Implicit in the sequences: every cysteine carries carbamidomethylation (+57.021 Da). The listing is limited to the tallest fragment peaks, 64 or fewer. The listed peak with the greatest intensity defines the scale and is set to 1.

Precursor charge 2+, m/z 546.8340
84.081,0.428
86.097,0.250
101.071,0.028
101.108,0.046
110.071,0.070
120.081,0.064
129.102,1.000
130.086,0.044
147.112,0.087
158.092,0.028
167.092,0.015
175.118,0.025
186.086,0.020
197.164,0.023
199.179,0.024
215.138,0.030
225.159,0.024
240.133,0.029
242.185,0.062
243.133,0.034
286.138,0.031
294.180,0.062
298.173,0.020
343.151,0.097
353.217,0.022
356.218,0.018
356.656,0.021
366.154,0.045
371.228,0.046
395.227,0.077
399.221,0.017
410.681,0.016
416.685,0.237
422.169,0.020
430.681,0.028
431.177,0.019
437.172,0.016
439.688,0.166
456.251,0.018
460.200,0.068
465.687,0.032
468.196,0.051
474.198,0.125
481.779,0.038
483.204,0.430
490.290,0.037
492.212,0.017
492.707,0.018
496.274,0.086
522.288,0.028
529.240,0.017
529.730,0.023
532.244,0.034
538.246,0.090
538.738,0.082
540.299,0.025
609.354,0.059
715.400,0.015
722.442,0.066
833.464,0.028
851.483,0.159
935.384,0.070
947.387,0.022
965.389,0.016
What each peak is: 147.112: y1 +K; 294.180: y2 +F; 395.227: y3 +T; 496.274: y4 +T; 609.354: y5 +I; 722.442: y6 +I; 851.483: y7 +E; 490.290: y8 2+ +K; 242.185: b2 +LK; 371.228: b3 +E; 129.102: y1-H2O; 130.086: y1-NH3; 833.464: y7-H2O; 481.779: y8-NH3 2+; 225.159: b2-NH3; 353.217: b3-H2O; 356.218: internal-EII; 84.081: imm. K-NH3; 86.097: imm. L/I; 101.108: imm. K; 120.081: imm. F
Rank 1: LKEIITTFK
Confidence in the match: high
Mods: none
Elemental formula: C52H89N11O14
Mass error: -5.1 ppm
Share of listed intensity explained: 55%
Bonds covered: 8 of 8
Taxon: Nitrospira moscoviensis
Precursor neutral mass: 1091.653 Da
Stretches of unproven order: none

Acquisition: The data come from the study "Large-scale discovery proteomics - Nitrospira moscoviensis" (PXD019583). The sample material stems from Nitrospira moscoviensis. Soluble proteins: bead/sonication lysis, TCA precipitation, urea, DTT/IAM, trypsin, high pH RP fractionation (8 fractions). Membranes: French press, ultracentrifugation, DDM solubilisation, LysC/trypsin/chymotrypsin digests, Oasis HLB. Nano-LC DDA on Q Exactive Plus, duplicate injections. Recorded for this sample: run type: fraction series; strain: M-1; genome: NZ_CP011801.1; material: cells; medium: NOB mineral salts medium with nitrite; setting: membrane bioreactor, steady state; extract: soluble protein fraction, high pH reversed-phase fractionated; fraction: high pH fraction 8. Proteolytic enzyme: trypsin.